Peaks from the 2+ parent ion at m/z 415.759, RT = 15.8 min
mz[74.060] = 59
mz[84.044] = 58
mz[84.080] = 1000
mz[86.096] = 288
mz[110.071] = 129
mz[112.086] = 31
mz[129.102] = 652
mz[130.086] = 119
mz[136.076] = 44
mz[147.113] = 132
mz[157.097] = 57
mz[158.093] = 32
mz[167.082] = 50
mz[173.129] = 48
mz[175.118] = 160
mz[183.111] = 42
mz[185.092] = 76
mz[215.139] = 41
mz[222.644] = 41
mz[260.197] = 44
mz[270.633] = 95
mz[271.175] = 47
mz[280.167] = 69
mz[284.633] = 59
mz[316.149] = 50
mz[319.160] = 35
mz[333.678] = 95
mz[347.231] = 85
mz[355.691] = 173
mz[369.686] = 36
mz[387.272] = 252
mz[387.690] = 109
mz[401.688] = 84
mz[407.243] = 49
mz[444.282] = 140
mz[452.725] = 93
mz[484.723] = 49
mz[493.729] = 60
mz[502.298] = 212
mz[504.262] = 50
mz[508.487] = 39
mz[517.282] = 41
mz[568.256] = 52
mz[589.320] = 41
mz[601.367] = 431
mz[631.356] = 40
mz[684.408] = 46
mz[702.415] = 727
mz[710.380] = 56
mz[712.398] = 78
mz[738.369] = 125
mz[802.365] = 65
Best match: KTVDVLR (confidence 99%)
PTMs: none; Elemental formula: C36H67N11O11; Calculated mass: 829.5022 Da; Explained intensity: 51%; Cleavages seen: 5 of 6; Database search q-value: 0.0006; From protein: Signal recognition particle receptor alpha subunit (TGME49_280610, A0A125YKT3); Protein's organism: Toxoplasma gondii
What each peak is: 74.060 -> imm. T | 84.080 -> imm. K-17 | 86.096 -> imm. L/I | 112.086 -> imm. R-17 | 158.093 -> y1-17 | 175.118 -> y1 | 271.175 -> y2-17 | 316.149 -> TVD internal | 387.272 -> y3 | 407.243 -> precursor-17^2 | 502.298 -> y4 | 601.367 -> y5 | 684.408 -> y6-18 | 702.415 -> y6
Probably mixed in: TM[+15.9949]RYPHPSIK (3+, m/z 415.89): 147.113 -> y1 | 260.197 -> y2 | 347.231 -> y3 | 444.282 -> y4 | 568.256 -> b4 | 802.365 -> b6

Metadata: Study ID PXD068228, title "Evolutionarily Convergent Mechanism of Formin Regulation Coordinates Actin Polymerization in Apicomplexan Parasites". The sample was sourced from Toxoplasma gondii ME49. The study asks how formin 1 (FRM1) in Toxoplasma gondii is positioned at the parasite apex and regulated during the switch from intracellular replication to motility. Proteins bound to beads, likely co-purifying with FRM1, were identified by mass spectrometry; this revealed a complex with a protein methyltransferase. Sample conditions: strain: ME49; extract: in-gel tryptic digest. Proteolysis was carried out with trypsin. Instrument: Orbitrap Eclipse.